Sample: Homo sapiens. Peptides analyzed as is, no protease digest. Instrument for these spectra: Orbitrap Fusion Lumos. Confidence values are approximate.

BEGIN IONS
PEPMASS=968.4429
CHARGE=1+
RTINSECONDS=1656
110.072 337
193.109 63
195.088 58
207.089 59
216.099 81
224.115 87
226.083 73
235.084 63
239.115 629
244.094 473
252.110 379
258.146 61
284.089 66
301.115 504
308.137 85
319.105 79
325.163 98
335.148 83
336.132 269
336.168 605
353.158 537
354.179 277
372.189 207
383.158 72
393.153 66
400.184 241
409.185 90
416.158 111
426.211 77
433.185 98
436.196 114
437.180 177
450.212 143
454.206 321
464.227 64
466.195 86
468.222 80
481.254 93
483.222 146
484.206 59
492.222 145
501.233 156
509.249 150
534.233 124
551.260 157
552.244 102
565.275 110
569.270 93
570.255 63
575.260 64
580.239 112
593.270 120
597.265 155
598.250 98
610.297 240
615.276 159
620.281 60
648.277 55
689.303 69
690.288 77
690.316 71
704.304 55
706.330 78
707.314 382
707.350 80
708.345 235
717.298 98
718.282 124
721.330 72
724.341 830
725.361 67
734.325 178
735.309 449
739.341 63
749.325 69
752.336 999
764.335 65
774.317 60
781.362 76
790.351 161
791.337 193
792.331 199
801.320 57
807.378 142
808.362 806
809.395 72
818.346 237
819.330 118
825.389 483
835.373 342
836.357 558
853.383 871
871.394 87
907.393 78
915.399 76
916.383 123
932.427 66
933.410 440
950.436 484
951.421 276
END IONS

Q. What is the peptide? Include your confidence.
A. NEGVTNHTP [firm, 99%]

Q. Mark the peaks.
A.
- immonium H, 110.072
- a2, 216.099
- internal NH-28, 224.115
- internal HT, 239.115
- b2, 244.094
- internal NH, 252.110
- internal GVT, 258.146
- b3, 301.115
- internal TNH-18, 335.148
- y3-18, 336.168
- internal TNH, 353.158
- y3, 354.179
- a4, 372.189
- b4-17, 383.158
- b4, 400.184
- y4-18, 450.212
- internal TNHT, 454.206
- y4, 468.222
- b5-18, 483.222
- b5-17, 484.206
- b5, 501.233
- y5-18, 551.260
- y5-17, 552.244
- y5, 569.270
- b6-18, 597.265
- b6-17, 598.250
- b6, 615.276
- y7-18, 707.350
- a7, 724.341
- y7, 725.361
- b7-18, 734.325
- b7-17, 735.309
- b7, 752.336
- a8, 825.389
- b8-18, 835.373
- b8-17, 836.357
- b8, 853.383
- precursor-18, 950.436
- precursor-17, 951.421